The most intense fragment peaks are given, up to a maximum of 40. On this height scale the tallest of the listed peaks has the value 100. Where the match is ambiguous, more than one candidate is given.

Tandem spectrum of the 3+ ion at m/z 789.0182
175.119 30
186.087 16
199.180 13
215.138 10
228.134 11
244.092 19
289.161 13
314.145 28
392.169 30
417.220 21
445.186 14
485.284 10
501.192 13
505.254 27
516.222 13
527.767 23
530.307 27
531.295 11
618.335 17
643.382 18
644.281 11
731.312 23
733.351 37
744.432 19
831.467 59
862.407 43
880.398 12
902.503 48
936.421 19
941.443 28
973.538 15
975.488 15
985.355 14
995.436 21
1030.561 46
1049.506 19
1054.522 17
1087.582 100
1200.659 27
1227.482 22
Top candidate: GQTEHDEGMLEYLEDIIGCGR
Match confidence: 90%
Modifications: none
Calculated monoisotopic mass: 2364.0362 Da
Mass error: -1.5 ppm
Backbone bonds with an ion: 9 of 20
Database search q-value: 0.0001
Species: Homo sapiens
Neutral mass: 2364.033 Da
Stretches of unproven order: G1-Q2, T3-M9, L10-E11, E14-D15, G18-G20
Interpreted peaks: y1 175.119, b2 186.087, y4 392.169, y5 505.254, y6 618.335, y8 862.407, y9 975.488, b9 985.355, b11 1227.482
Apparently also in the isolation window: NAQMAQSPILLLGGAASTLLQNR [z=3] - y2 289.161, b3 314.145, y3 417.220, b4 445.186, b5 516.222, y5 643.382, b6 644.281, b7 731.312, y6 744.432, y7 831.467, y8 902.503, b9 941.443, y9 973.538, y10 1030.561, y11 1087.582, y12 1200.659

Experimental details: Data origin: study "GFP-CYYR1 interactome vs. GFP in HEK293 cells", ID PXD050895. Sample organism: Homo sapiens. Digestion protease: trypsin. Instrument used: Q Exactive HF-X. Fragmentation used: HCD.